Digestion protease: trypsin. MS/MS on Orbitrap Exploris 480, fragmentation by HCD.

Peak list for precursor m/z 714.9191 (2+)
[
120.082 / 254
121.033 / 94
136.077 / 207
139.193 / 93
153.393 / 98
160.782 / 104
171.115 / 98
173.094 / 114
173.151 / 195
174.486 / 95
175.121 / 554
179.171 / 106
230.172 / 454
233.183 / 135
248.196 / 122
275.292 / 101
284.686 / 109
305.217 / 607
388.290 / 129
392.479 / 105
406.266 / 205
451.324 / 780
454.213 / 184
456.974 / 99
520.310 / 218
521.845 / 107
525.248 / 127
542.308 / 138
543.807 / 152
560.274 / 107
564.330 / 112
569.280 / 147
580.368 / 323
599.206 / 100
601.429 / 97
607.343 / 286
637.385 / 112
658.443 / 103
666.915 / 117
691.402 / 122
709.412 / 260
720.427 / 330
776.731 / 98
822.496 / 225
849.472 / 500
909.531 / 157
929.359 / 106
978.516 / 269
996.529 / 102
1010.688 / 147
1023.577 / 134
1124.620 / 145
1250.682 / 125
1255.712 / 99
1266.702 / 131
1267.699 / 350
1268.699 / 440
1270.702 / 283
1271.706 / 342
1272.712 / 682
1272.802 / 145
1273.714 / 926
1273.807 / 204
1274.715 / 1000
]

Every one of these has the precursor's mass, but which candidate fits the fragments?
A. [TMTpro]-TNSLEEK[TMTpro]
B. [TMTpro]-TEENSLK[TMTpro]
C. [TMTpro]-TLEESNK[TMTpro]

Option A, [TMTpro]-TNSLEEK[TMTpro]. The counts of b and y ions that match are 12 for A, 4 for B and 4 for C.

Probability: 99%
Peak identities: {"451.324": "y1+", "580.368": "y2+", "709.412": "y3+", "822.496": "y4+", "909.531": "y5+", "1023.577": "y6+", "406.266": "b1+", "520.310": "b2+", "607.343": "b3+", "720.427": "b4+", "849.472": "b5+", "978.516": "b6+", "691.402": "y3-H2O+", "305.217": "tag ion"}